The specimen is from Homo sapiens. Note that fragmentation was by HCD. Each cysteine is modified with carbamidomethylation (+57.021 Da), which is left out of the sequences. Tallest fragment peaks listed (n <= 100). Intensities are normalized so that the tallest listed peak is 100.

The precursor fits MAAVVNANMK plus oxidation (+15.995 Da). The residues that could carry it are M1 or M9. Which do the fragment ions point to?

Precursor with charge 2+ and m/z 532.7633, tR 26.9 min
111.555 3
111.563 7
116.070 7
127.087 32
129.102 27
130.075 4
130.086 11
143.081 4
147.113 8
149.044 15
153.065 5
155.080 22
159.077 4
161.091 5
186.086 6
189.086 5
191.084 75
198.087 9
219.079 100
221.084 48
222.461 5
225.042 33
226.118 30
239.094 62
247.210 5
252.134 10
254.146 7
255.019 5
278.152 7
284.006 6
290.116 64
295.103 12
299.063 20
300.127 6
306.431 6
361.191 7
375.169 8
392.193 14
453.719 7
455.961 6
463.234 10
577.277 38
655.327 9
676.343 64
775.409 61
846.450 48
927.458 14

Checked against b2 at 219.079, b3 at 290.116 and y6 at 676.343: M1 fits, no fit for M9. The modification sits at M1, so the peptide is M(ox)AAVVNANMK.

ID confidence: very strong, 99%
Fragment matches:
147.113  y1
278.152  y2
392.193  y3
463.234  y4
577.277  y5
676.343  y6
775.409  y7
846.450  y8
219.079  b2
290.116  b3
129.102  y1-H2O
130.086  y1-NH3
375.169  y3-NH3
155.080  b2-CH4SO
226.118  b3-CH4SO
655.327  b7-H2O
191.084  a2
143.081  internal AA
186.086  internal NA
300.127  internal NAN